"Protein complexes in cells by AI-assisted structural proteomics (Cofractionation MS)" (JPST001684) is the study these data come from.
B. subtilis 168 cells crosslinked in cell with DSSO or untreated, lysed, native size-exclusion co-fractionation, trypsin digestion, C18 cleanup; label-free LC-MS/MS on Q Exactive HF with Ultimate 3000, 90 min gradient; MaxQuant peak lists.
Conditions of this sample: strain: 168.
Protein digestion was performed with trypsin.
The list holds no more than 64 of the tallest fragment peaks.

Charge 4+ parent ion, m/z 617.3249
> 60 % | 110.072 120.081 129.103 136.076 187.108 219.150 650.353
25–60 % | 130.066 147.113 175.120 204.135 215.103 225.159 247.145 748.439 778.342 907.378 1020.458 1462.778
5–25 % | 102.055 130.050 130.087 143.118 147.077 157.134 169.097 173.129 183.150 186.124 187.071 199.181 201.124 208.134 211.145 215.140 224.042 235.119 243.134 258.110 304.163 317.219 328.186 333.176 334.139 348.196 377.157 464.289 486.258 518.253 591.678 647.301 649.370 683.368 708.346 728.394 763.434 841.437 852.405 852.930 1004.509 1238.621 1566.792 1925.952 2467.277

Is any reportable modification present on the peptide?
No reportable modification.

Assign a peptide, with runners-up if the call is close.
KGLIEGENYPHLSQHIGEFLGK [99%]

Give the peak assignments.
102.055 E immonium, 110.072 H immonium, 120.081 F immonium, 129.103 y1-H2O, 130.087 y1-NH3, 136.076 Y immonium, 147.113 y1, 169.097 b2-NH3, 173.129 LS-CO internal, 186.124 b2, 187.071 EG internal, 187.108 y2-NH3, 201.124 LS internal, 204.135 y2, 215.140 IE-CO internal, 235.119 PH internal, 243.134 IE internal, 317.219 y3, 334.139 GEF internal, 464.289 y4, 650.353 y6, 683.368 y12^2+, 763.434 y7, 841.437 b8, 1004.509 b9, 1238.621 b11, 1462.778 y13, 1566.792 b14, 1925.952 y17